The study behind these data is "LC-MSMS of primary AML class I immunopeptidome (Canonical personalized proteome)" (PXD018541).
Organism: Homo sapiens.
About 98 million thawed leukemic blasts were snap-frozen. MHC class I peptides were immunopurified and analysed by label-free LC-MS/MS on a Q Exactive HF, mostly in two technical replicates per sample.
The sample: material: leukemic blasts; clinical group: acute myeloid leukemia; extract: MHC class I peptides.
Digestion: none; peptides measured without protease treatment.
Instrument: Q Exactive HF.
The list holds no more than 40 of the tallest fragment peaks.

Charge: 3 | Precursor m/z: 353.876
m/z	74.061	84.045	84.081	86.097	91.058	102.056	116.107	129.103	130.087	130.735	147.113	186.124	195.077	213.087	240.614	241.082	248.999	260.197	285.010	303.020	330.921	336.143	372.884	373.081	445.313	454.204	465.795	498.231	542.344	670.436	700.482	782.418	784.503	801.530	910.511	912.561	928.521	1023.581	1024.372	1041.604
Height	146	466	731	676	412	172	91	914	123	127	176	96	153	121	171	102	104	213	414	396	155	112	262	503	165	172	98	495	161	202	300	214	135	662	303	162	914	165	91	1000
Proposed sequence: EETRVGKKL, secure, 99%
Mods: none
Molecular formula: C45H82N14O15
Calculated mass: 1058.6084 Da
Matched intensity: 49%
Protein match: Lysine-rich nucleolar protein 1 (KNOP1, Q1ED39)
Residues: 140-148
Taxon: Homo sapiens
Measured neutral mass: 1058.606 Da
Explained peaks:
| m/z | ion |
|---|---|
| 928.521 | b8 |
| 84.081 | immonium K-NH3 |
| 86.097 | immonium L/I |
| 801.530 | y7 |
| 498.231 | b4-H2O |
| 84.045 | immonium E-H2O |
| 910.511 | b8-H2O |
| 700.482 | y6 |
| 782.418 | b7-H2O |
| 260.197 | y2 |
| 102.056 | a1 |
| 445.313 | y4 |
| 912.561 | y8-H2O |
| 74.061 | immonium T |
| 784.503 | y7-NH3 |
| 241.082 | b2-H2O |
| 465.795 | y8^2+ |